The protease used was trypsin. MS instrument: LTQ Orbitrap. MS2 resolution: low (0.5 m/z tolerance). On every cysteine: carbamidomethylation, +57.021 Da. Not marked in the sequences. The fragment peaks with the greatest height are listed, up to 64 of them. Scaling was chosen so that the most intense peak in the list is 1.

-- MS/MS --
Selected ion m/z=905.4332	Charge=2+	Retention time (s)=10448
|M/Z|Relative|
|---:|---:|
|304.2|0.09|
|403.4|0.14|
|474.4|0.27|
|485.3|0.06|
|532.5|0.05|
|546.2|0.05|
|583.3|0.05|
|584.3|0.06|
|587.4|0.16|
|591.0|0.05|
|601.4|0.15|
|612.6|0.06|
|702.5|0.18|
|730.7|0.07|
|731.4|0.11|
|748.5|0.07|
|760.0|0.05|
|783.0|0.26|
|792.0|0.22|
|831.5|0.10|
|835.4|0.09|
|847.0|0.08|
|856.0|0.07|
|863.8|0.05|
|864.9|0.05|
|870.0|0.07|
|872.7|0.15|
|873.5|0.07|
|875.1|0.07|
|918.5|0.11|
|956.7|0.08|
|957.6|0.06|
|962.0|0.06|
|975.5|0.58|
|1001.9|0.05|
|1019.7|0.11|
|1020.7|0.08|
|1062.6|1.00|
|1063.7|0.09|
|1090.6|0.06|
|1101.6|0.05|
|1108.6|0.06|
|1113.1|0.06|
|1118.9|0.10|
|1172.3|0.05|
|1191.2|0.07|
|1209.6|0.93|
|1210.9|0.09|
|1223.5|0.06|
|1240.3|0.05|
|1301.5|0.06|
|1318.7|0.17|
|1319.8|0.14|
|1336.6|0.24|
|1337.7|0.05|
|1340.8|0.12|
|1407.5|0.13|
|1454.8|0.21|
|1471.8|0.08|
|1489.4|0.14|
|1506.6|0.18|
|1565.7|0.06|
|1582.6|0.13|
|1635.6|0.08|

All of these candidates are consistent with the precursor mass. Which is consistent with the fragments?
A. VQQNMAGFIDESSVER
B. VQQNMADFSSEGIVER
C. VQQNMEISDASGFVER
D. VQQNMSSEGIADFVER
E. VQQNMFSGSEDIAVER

Answer: E (VQQNMFSGSEDIAVER). Matched b and y ions per candidate: 12 for A, 14 for B, 13 for C, 12 for D and 24 for E.

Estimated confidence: 99%
Annotation:
| m/z | ion |
|---|---|
| 304.2 | y2 |
| 403.4 | y3 |
| 474.4 | y4 |
| 587.4 | y5 |
| 702.5 | y6 |
| 831.5 | y7 |
| 918.5 | y8 |
| 975.5 | y9 |
| 1062.6 | y10 |
| 1209.6 | y11 |
| 1340.8 | y12 |
| 1454.8 | y13 |
| 1582.6 | y14 |
| 792.0 | y14(2+) |
| 856.0 | y15(2+) |
| 601.4 | b5 |
| 748.5 | b6 |
| 835.4 | b7 |
| 1108.6 | b10 |
| 1223.5 | b11 |
| 1336.6 | b12 |
| 1407.5 | b13 |
| 1506.6 | b14 |
| 1635.6 | b15 |
| 1565.7 | y14-NH3 |
| 783.0 | y14-H2O(2+) |
| 847.0 | y15-H2O(2+) |
| 583.3 | b5-H2O |
| 584.3 | b5-NH3 |
| 731.4 | b6-NH3 |
| 1090.6 | b10-H2O |
| 1318.7 | b12-H2O |
| 1063.7 | y10+i |
| 1319.8 | b12-H2O+i |
| 1337.7 | b12+i |